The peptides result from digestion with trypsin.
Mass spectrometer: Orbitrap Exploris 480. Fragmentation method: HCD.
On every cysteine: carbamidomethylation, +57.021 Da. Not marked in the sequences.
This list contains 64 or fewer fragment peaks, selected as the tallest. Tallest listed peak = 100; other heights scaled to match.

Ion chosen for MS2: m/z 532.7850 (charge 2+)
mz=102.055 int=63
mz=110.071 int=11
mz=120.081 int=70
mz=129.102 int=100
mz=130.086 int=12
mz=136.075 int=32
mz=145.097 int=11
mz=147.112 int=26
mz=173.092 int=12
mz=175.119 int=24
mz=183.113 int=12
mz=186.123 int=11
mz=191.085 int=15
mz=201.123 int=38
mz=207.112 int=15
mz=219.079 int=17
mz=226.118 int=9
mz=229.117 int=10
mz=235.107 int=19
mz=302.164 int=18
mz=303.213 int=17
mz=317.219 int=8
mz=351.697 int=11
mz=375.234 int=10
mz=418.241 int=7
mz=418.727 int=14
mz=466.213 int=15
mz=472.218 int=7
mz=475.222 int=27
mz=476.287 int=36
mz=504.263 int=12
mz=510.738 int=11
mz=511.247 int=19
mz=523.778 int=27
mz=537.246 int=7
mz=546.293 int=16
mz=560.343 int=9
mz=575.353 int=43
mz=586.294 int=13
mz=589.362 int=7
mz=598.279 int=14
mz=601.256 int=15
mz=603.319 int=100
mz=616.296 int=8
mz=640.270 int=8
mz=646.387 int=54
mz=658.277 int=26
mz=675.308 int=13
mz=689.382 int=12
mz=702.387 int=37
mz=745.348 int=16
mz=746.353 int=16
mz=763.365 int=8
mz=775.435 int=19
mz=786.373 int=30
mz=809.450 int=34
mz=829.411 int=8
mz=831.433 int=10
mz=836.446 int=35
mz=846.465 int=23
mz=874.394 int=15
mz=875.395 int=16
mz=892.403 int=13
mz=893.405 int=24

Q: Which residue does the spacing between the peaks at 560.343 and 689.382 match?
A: The gap equals 129.039 and corresponds to glutamate (E), which has a residue mass of 129.043.

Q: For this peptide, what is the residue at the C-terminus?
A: K = lysine.

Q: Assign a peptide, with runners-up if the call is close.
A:
1. EVFEKDGIK | 0.98

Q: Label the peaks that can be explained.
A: 102.055 a1, 120.081 imm(F), 129.102 y1-18, 130.086 y1-17, 147.112 y1, 201.123 a2, 229.117 b2, 317.219 y3, 418.727 y7^2, 523.778 p-18^2, 560.343 y5, 616.296 b5-17, 689.382 y6, 836.446 y7
Probably co-isolated: EGDKVSFEVGQDRK (3+), giving 303.213 y2, 418.241 y3, 603.319 y5, 702.387 y6, 763.365 b7, 831.433 y7, 892.403 b8